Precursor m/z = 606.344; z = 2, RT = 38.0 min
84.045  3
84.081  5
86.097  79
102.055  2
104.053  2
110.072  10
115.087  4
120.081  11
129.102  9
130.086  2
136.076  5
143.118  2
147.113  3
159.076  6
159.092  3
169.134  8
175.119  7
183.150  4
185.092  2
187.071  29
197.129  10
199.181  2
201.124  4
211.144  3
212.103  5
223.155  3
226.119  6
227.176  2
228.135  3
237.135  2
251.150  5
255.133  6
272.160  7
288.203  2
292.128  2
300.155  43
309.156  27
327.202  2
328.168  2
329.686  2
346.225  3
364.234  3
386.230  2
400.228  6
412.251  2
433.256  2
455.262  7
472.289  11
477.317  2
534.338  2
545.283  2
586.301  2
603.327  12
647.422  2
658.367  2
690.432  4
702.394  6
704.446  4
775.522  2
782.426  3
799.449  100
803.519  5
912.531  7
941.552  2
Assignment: DALLPVMPSLR, confident, 99%
Mods: none; Theoretical neutral mass: 1210.6744 Da; Precursor neutral mass: 1210.673 Da; Order taken from the database: D1-A2, P8-S9
Fragment assignments: 799.45 y(7), 86.10 imm L/I, 300.16 b(3), 187.07 b(2), 603.33 y(5), 472.29 y(4), 197.13 int(PV), 169.13 int(PV-CO), 455.26 y(4)-NH3, 272.16 a(3), 912.53 y(8), 175.12 y(1), 159.08 a(2), 400.23 y(7)++, 702.39 y(6), 201.12 int(SL), 183.15 int(LP-CO), 782.43 y(7)-NH3, 211.14 int(LP), 104.05 imm M, 227.18 int(LL), 199.18 int(LL-CO), 328.17 int(PVM), 586.30 y(5)-NH3, 185.09 int(PS), 288.20 y(2)

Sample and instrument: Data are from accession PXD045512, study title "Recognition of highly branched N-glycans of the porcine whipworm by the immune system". The sample is from Trichuris suis. Proteolysis: trypsin. MS instrument: Q Exactive.